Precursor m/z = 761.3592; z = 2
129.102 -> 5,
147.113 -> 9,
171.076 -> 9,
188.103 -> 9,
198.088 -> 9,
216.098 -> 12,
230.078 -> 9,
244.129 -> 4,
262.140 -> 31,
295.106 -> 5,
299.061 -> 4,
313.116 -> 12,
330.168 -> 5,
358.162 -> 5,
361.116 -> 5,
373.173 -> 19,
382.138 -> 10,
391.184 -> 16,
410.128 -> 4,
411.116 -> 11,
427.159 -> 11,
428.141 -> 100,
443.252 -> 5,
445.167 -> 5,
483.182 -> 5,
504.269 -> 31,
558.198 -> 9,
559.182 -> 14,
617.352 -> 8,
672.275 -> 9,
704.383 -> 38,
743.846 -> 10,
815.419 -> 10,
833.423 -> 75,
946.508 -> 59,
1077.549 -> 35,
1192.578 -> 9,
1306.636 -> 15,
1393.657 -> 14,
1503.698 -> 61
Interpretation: QSNDMIESLLEDK (confidence 0.99)
Calculated mass: 1520.7028 Da; Precursor error: +0.7 ppm; Matched intensity: 80%; Cleavages seen: 12 of 12; Protein: Rab GTPase-binding effector protein 1 isoform X1 (LOC113502180, A0A7E5WFD3); Protein positions: 442-454; Taxon: Trichoplusia ni
Peak annotations: 129.102 is y1-H2O; 147.113 is y1; 188.103 is a2; 198.088 is b2-H2O; 216.098 is b2; 230.078 is ND internal; 244.129 is y2-H2O; 262.140 is y2; 313.116 is b3-NH3; 330.168 is IES internal; 358.162 is LED internal; 361.116 is NDM internal; 373.173 is y3-H2O; 391.184 is y3; 427.159 is b4-H2O; 428.141 is b4-NH3; 443.252 is IESL internal; 445.167 is b4; 504.269 is y4; 558.198 is b5-H2O; 559.182 is b5-NH3; 617.352 is y5; 704.383 is y6; 815.419 is y7-H2O; 833.423 is y7; 946.508 is y8; 1077.549 is y9; 1192.578 is y10; 1393.657 is y12

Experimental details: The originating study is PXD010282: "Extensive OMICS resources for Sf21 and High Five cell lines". Species listed for the study: Spodoptera frugiperda and Trichoplusia ni. Recorded for this sample: strain: High Five; material: cells; extract: tryptic peptides, high pH reversed-phase prefractionated; method: MaxQuant Andromeda peak list, HCD FTMS. Digest: trypsin. Multiply charged fragments may be listed at their singly charged m/z, since the data were charge-deconvoluted.